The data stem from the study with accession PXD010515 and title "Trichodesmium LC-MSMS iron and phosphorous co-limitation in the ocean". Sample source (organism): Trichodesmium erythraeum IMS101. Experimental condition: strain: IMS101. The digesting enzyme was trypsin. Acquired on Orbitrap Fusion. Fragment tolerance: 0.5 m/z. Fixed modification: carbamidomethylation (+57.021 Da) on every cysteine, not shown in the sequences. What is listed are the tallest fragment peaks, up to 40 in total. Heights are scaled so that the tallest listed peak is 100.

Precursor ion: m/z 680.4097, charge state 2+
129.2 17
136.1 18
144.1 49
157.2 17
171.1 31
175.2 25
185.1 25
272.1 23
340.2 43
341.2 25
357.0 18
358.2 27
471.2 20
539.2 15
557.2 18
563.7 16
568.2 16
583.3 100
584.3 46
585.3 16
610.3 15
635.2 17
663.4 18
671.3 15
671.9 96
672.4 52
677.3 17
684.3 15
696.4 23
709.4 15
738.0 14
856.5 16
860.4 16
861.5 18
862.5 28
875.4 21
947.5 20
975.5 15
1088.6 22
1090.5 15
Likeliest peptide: RITQTVYILPR, almost certain
Modified residues: none | Chemical formula: C62H106N18O16 | Explained intensity: 50% | Bonds covered: 6 of 10 | From protein: RNA helicase (Tery_3732, Q10Y86) | Position in protein: 222-232 | Protein's organism: Trichodesmium erythraeum | Measured neutral mass: 1358.805 Da | Order taken from the database: R1-I2, T3-Q4, T5-Y7
Fragment assignments:
| m/z | ion |
|---|---|
| 175.2 | y1 +R |
| 272.1 | y2 +P |
| 861.5 | y7 |
| 1090.5 | y9 +TQ |
| 862.5 | b7 |
| 975.5 | b8 +I |
| 1088.6 | b9 +L |
| 157.2 | y1-H2O |
| 583.3 | b5-NH3 |
| 129.2 | a1 |
| 471.2 | a4 |
| 671.9 | p-H2O²⁺ |
| 672.4 | p-NH3²⁺ |
| 136.1 | imm. Y |
| 584.3 | b5-NH3 isotope |